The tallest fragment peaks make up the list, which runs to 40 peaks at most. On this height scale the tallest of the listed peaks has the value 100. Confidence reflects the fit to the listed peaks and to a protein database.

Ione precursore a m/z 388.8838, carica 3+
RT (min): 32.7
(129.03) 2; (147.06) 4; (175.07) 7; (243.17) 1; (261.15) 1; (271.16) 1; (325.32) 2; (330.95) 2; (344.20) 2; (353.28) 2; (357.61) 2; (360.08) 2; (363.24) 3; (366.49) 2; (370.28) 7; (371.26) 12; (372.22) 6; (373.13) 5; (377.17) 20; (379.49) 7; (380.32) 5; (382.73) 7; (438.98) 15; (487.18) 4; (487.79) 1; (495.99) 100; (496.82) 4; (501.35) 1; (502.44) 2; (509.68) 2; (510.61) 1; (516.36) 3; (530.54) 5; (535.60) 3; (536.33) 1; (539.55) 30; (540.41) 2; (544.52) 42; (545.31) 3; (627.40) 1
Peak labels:
m/z 502.44: y4+
m/z 438.98: y7++ +LNF
m/z 495.99: y8++ +N
m/z 539.55: y9++ +S
m/z 175.07: b2+ +SS
m/z 516.36: b5+ +NLN
m/z 371.26: y3-H2O+
Leading candidate: SSNLNFINKK, probability 0.99
Modifications: none
Elemental formula: C51H85N15O16
Calculated mass: 1163.6299 Da
Bonds covered: 5 of 9
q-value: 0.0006
Residues whose order the peaks leave open: L4-N5, I7-K10

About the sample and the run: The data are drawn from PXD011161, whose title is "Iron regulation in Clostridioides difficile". Source species: Clostridioides difficile 050-P50-2011. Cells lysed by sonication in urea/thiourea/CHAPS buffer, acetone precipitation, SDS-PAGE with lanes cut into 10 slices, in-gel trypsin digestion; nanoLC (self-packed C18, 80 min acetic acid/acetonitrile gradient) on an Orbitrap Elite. Digested with trypsin. Instrument = LTQ Orbitrap Elite; fragmentation = CID. Low-resolution MS/MS; allow 0.5 m/z on fragment masses.